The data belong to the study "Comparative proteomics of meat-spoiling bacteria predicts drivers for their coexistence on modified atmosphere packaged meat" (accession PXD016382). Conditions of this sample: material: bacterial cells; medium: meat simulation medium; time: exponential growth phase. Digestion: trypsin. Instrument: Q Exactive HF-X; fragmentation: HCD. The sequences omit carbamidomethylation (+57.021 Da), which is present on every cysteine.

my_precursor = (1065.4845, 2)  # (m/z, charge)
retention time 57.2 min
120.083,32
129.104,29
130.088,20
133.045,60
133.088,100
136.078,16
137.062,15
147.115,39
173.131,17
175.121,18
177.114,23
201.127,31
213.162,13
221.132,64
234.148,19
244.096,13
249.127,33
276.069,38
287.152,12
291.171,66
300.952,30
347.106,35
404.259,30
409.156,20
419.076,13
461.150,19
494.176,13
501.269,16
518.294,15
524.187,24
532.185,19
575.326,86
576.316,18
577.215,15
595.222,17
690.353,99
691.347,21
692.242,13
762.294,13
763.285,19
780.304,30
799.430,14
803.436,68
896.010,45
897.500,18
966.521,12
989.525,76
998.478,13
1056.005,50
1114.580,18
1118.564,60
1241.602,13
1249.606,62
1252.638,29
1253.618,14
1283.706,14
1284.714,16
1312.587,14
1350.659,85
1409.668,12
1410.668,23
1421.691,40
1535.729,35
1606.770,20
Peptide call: TFCDANATMEWIDGNIGSK (0.99)
Modifications: only the fixed ones; Formula: C90H136N24O32S2; Monoisotopic mass: 2128.9194 Da; Explained intensity: 66%; Backbone bonds with an ion: 17 of 18; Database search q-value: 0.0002; Source protein: Fe-S cluster assembly protein SufB (sufB, A0A1D2KL64); Species: Brochothrix thermosphacta; Neutral mass: 2128.954 Da
Peak labels:
120.083,Imm-F
129.104,y1-H2O
130.088,y1-NH3
133.045,Imm-C(cam)
147.115,y1
221.132,a2
234.148,y2
249.127,b2
276.069,int(CD)
291.171,y3
347.106,int(CDA)
404.259,y4
409.156,b3
461.150,int(CDAN)
494.176,int(FCDA)
501.269,y5-NH3
518.294,y5
524.187,b4
575.326,y6
577.215,b5-H2O
595.222,b5
690.353,y7
692.242,b6-NH3
762.294,b7-H2O
763.285,b7-NH3
780.304,b7
803.436,y8
989.525,y9
1118.564,y10
1249.606,y11
1350.659,y12
1421.691,y13
1535.729,y14
1606.770,y15